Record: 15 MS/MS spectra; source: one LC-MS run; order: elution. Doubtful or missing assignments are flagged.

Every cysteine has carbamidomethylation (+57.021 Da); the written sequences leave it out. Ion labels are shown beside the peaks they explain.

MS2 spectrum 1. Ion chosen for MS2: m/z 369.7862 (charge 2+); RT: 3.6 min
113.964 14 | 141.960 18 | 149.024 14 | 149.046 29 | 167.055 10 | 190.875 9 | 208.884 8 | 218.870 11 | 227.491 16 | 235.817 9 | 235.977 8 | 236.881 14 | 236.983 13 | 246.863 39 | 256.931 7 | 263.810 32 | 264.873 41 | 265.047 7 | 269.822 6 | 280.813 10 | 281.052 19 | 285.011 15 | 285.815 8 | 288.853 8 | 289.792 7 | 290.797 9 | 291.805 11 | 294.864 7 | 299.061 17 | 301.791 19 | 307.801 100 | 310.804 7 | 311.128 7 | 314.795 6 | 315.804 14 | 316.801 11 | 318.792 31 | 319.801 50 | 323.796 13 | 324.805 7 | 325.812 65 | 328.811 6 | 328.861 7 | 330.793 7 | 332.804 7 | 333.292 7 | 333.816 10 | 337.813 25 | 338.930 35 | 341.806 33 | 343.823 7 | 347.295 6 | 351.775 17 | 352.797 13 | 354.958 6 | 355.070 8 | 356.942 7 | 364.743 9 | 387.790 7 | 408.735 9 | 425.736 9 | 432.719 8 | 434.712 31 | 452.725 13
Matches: unidentified
Precursor neutral mass: 737.558 Da

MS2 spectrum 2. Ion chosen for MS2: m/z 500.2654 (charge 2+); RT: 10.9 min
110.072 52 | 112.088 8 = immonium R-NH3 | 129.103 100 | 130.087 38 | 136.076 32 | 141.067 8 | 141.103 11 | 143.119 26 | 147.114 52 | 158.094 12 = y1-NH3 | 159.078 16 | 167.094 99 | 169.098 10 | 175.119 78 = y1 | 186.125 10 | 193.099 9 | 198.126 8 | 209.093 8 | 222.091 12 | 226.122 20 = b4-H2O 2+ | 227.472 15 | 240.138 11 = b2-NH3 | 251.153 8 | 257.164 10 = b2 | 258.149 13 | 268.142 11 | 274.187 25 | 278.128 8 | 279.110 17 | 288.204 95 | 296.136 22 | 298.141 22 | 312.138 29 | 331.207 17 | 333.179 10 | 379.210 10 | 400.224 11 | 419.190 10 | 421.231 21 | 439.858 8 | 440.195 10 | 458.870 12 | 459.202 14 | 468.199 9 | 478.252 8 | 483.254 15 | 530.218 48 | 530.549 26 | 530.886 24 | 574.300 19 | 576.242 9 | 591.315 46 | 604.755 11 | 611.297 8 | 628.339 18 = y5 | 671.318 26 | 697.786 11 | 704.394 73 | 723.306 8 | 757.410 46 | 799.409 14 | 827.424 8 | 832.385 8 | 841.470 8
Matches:
* KQDPQVER - probable
Calculated mass: 998.5145 Da | Explained intensity: 11% | Precursor neutral mass: 998.516 Da

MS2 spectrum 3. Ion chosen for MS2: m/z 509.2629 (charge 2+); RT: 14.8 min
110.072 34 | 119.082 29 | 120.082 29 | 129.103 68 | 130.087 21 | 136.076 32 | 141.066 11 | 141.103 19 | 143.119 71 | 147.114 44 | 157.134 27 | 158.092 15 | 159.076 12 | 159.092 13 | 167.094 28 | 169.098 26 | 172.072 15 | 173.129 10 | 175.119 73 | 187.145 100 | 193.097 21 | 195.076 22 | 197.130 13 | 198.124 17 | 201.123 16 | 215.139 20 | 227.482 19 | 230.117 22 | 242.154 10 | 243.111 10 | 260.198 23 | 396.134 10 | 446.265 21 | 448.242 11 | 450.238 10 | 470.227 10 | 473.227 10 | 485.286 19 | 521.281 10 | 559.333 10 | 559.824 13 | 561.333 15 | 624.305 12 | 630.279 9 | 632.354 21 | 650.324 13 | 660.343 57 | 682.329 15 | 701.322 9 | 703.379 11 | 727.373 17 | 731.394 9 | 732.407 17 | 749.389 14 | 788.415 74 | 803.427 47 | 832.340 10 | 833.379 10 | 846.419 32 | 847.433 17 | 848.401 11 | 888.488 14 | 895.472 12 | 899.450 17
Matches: not identified
Precursor neutral mass: 1016.511 Da

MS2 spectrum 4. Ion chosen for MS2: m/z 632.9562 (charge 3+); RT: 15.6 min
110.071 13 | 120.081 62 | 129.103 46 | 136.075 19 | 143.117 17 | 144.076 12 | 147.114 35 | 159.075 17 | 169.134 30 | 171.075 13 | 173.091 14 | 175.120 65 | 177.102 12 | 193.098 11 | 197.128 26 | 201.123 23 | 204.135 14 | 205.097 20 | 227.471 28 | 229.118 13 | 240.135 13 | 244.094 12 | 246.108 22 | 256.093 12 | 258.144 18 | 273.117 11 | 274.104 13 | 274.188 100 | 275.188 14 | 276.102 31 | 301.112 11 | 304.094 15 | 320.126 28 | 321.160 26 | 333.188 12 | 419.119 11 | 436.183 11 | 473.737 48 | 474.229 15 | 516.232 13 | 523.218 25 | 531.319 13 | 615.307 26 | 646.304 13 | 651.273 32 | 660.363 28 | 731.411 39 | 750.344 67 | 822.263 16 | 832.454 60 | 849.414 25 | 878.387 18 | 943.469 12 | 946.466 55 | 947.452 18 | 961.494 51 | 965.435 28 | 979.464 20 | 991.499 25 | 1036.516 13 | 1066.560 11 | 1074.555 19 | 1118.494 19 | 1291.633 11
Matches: unidentified
Precursor neutral mass: 1895.847 Da

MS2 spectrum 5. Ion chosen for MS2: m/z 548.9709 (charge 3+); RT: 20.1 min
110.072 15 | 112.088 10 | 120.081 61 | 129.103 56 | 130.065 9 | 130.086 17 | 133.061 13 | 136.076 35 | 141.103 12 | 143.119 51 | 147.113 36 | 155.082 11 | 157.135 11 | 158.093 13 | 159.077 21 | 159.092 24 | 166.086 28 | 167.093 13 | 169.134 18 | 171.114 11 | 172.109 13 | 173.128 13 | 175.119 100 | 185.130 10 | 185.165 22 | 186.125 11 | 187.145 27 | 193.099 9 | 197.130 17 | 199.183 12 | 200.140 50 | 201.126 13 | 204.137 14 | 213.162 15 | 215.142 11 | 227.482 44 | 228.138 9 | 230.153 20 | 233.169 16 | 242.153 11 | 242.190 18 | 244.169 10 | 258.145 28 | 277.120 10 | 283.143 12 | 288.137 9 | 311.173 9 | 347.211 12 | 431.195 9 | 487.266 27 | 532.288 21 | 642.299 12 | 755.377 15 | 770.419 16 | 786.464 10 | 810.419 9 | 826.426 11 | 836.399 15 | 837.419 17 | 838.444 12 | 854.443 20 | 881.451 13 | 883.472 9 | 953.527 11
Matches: no reliable match
Precursor neutral mass: 1643.891 Da

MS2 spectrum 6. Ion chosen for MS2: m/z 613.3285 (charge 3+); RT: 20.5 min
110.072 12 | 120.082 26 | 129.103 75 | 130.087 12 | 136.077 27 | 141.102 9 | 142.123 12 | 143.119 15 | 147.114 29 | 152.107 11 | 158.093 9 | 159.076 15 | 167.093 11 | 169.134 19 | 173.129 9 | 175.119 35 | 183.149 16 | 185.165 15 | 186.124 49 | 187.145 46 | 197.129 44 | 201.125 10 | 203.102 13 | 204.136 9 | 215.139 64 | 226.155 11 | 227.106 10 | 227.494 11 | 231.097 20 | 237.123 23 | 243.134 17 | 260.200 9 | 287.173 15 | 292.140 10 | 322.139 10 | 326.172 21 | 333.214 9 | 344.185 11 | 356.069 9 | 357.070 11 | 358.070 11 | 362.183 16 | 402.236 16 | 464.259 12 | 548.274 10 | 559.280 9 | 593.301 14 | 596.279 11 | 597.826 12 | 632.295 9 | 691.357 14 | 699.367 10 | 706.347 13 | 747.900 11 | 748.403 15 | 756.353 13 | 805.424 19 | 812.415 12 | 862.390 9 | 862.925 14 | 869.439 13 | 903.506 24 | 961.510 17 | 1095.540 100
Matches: none found
Precursor neutral mass: 1836.964 Da

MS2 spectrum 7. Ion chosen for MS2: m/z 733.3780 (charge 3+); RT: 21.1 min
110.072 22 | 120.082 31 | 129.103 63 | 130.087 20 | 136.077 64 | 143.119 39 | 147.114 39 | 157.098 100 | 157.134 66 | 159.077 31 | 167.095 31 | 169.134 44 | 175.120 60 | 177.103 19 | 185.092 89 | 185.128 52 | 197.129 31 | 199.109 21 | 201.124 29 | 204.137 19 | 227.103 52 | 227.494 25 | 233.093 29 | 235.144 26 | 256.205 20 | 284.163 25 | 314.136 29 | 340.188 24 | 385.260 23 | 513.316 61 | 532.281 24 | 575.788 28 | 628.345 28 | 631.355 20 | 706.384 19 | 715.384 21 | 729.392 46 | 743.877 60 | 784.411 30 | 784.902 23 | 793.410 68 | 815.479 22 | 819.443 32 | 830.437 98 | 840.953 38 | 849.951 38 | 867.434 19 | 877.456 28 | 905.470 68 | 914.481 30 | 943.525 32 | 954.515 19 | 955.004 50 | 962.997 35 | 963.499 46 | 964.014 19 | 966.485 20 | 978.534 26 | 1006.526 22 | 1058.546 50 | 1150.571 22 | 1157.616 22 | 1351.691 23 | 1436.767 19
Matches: not identified
Precursor neutral mass: 2197.112 Da

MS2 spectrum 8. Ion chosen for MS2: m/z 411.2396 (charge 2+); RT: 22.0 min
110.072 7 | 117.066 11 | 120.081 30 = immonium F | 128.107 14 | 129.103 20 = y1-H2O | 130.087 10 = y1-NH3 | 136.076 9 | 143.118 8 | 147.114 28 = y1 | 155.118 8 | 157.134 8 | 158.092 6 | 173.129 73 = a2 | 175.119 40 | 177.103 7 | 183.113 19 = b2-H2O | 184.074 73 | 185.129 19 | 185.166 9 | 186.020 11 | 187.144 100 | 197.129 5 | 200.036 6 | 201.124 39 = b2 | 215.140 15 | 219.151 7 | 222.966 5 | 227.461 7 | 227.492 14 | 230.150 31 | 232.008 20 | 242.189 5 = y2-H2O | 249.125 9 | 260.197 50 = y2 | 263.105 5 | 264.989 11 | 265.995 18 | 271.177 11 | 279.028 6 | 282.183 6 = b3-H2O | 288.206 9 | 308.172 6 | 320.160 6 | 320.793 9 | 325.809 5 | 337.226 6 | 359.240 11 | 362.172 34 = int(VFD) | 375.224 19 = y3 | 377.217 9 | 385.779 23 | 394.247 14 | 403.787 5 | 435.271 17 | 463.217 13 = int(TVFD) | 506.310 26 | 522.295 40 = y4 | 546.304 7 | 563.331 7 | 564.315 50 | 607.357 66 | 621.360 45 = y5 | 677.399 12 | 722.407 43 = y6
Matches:
* VTVFDLK - confident
Calculated mass: 820.4695 Da | Explained intensity: 38% | Precursor neutral mass: 820.465 Da

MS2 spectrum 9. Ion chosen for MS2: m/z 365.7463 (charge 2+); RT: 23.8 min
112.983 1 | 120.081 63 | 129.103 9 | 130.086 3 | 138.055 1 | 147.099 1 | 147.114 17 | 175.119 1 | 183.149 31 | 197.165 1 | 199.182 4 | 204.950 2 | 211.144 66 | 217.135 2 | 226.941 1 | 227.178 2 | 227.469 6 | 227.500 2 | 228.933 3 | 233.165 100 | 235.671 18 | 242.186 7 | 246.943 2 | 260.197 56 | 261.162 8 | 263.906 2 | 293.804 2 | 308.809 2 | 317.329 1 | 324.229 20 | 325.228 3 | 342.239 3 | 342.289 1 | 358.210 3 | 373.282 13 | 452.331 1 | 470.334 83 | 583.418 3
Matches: unidentified
Precursor neutral mass: 729.478 Da

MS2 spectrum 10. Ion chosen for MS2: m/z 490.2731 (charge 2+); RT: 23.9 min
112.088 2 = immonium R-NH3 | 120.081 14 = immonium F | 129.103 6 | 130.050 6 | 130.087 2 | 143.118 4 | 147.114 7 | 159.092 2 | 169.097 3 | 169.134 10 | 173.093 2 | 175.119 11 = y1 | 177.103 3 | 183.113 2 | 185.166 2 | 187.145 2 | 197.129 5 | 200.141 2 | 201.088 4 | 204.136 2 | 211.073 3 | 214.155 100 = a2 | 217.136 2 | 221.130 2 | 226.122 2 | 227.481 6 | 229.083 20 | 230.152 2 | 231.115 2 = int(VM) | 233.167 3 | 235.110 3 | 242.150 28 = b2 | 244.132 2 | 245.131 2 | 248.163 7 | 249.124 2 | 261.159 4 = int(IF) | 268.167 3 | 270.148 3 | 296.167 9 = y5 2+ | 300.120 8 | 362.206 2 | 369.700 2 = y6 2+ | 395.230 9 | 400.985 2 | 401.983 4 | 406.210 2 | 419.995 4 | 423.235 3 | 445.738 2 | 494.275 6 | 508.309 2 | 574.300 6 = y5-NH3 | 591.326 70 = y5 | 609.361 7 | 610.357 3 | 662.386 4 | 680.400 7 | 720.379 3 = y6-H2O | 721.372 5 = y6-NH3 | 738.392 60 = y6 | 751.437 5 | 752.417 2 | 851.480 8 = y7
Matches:
* QIFSVMVR - unlikely
Precursor neutral mass: 978.532 Da

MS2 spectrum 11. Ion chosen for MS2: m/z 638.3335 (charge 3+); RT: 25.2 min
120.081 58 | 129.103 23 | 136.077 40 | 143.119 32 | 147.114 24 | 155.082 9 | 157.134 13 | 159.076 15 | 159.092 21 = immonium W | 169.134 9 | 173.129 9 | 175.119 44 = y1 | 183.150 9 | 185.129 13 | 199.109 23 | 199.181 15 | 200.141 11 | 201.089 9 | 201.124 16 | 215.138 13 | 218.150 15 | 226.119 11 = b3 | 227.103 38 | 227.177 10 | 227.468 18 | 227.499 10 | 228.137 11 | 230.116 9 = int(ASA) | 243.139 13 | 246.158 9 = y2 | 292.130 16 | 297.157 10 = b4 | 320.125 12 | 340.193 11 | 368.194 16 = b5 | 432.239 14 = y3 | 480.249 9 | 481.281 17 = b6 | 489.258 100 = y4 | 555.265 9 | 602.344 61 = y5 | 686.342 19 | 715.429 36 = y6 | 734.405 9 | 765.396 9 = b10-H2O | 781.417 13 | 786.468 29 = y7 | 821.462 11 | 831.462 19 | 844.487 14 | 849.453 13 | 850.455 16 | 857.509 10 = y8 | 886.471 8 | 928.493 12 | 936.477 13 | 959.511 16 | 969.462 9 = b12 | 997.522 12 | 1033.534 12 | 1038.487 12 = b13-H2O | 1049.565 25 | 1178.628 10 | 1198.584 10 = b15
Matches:
* AGPAALGSASADSAALLGWAR - confident
Calculated mass: 1911.9803 Da | Explained intensity: 37% | Precursor neutral mass: 1911.979 Da

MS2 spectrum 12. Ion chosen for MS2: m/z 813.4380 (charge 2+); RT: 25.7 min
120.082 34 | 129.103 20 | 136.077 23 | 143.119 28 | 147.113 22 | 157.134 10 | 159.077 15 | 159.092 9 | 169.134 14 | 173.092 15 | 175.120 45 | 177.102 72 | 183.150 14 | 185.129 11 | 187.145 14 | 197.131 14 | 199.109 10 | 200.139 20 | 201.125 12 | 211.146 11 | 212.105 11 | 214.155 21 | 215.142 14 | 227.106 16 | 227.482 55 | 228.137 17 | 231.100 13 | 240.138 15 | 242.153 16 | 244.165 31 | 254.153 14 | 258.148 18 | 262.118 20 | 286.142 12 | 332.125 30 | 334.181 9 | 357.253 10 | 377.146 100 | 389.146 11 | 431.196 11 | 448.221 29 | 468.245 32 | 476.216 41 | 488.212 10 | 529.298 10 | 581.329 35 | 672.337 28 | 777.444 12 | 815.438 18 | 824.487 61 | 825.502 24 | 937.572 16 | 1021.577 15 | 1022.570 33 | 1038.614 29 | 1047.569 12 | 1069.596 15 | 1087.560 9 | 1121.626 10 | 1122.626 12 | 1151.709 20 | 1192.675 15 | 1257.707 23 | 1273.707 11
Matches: none found
Precursor neutral mass: 1624.861 Da

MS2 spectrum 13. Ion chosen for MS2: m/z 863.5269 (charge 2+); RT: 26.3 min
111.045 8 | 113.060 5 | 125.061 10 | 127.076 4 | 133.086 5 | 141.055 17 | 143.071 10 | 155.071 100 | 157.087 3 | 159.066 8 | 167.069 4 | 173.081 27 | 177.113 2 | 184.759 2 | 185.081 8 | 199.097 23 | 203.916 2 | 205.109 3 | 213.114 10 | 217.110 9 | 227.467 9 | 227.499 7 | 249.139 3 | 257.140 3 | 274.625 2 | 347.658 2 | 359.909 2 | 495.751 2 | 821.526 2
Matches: no confident match
Precursor neutral mass: 1725.039 Da

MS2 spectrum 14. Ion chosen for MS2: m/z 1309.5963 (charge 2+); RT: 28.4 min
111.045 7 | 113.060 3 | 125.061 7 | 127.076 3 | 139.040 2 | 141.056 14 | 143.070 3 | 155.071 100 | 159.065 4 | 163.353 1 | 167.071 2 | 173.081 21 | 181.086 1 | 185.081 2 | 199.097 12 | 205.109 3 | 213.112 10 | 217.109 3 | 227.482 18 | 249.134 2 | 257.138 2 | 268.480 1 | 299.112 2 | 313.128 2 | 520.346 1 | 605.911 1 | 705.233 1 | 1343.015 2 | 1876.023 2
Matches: none found
Precursor neutral mass: 2617.178 Da

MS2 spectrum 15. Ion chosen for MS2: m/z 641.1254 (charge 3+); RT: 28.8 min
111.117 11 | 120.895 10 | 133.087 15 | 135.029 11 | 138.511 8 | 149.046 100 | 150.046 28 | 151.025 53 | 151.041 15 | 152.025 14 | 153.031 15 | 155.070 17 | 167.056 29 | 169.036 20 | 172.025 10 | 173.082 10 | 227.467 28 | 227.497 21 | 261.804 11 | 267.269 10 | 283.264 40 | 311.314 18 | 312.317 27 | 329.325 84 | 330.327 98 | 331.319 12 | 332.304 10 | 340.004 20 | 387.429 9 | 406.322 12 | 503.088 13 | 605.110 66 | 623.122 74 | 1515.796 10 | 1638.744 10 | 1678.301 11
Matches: no reliable match
Precursor neutral mass: 1920.354 Da

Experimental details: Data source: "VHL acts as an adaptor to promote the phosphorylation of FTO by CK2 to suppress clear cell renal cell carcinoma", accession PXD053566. The sample under study is from Homo sapiens. The peptides result from digestion with trypsin. The mass spectrometer used was Q Exactive HF, with HCD as the fragmentation method.